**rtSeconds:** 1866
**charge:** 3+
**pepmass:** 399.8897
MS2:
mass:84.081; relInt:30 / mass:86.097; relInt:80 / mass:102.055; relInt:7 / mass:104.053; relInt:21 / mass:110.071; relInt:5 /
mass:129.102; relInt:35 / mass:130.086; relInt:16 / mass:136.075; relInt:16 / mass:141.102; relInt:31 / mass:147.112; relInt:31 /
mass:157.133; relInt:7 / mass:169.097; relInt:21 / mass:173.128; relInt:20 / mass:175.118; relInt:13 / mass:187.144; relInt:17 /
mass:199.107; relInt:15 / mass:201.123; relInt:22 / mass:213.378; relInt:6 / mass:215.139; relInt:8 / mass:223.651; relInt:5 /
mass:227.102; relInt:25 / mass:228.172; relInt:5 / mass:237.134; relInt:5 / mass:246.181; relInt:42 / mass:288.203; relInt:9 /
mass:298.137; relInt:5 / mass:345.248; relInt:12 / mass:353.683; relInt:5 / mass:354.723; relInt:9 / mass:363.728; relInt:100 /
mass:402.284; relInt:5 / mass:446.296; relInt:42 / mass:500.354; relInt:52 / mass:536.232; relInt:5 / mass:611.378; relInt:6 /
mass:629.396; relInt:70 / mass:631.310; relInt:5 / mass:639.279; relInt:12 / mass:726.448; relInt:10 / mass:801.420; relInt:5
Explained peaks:
147.112	y1 +K
246.181	y2 +V
345.248	y3 +V
173.128	y3^2
446.296	y4 +T
223.651	y4^2
639.279	b5
129.102	y1-H2O
130.086	y1-NH3
228.172	y2-H2O
215.139	y4-NH3^2
201.123	int. SI
84.081	Imm-K-NH3
86.097	Imm-L/I
102.055	Imm-E
104.053	Imm-M
136.075	Imm-Y
What it could be: {"MKEYSITVVK": 0.99}
Modifications: none
Calculated monoisotopic mass: 1196.6475 Da
Mass error: -0.2 ppm
Neutral mass: 1196.647 Da
Likely interfering peptide: APEVILR (2+), giving b2 169.097, y1 175.118, y2 288.203, b3 298.137, y4 500.354, y5 629.396, y6 726.448

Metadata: Sample origin: Maribacter sp. MAR_2009_72. Sample conditions: strain: MAR_2009_72 (DSM 29384); material: cells; medium: HaHa_100V with 0.3 g/L casamino acids; treatment: galactose; dose: 2 g/L; time: harvest at OD600 0.25. The digest was prepared with trypsin. Precursors were fragmented using HCD; instrument: Q Exactive HF.